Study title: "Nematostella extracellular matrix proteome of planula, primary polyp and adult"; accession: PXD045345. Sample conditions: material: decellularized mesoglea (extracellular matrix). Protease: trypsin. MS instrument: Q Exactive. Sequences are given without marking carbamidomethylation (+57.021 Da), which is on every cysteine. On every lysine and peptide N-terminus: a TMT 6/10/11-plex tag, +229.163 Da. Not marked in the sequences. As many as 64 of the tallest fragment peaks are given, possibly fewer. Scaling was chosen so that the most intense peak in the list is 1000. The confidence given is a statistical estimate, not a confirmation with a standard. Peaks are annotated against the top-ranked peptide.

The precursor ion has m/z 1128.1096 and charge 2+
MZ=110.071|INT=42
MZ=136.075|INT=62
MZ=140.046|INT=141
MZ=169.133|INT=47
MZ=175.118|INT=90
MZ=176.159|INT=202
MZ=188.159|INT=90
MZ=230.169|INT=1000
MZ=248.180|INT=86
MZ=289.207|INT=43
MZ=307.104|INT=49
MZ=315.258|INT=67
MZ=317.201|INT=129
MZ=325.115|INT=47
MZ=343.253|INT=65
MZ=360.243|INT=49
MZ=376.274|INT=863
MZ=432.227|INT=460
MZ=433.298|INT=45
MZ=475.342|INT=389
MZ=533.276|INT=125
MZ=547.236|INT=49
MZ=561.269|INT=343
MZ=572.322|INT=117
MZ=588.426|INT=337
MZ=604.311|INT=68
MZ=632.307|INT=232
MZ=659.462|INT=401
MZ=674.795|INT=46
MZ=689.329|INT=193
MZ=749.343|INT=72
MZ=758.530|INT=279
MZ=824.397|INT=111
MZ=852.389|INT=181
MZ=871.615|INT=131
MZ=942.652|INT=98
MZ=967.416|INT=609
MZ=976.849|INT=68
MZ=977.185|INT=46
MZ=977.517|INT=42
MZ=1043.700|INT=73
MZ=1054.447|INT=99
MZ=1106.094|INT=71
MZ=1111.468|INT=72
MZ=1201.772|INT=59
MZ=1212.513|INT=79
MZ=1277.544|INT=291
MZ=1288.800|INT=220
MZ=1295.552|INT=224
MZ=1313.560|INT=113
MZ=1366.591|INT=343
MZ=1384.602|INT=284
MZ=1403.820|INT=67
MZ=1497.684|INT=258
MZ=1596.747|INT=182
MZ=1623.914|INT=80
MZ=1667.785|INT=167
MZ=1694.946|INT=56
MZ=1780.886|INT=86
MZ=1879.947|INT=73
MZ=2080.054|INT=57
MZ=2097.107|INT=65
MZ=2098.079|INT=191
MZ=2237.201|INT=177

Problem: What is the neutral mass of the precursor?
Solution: Take the m/z, subtract 1.00728, multiply what remains by 2, and you get 2254.205 Da.

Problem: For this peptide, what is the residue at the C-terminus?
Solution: K, lysine.

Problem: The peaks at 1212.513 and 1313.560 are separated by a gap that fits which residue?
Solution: The gap amounts to 101.047; the matching residue is threonine (T) at residue mass 101.048.

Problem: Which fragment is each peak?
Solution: 230.169: cleaved tag | 376.274: y1 | 967.416: b7 | 432.227: b2 | 659.462: y4 | 475.342: y2 | 561.269: b3 | 1366.591: b12-H2O | 588.426: y3 | 1384.602: b12 | 758.530: y5 | 1497.684: b13 | 632.307: b4 | 1295.552: b11-H2O | 1288.800: y11 | 689.329: b5 | 1596.747: b14 | 852.389: b6 | 1667.785: b15 | 871.615: y6 | 317.201: b1 | 533.276: a3 | 1313.560: b11 | 824.397: a6 | 1054.447: b8 | 942.652: y7 | 1780.886: b16 | 1623.914: y14 | 1212.513: b10 | 1043.700: y8 | 1879.947: b17 | 1111.468: b9 | 604.311: a4 | 1403.820: y12 | 136.075: Y immonium | 1201.772: y10 | 1694.946: y15 | 289.207: a1

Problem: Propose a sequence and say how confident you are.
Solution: SDEAGYDSGTTAIVALVK
P(correct): 99%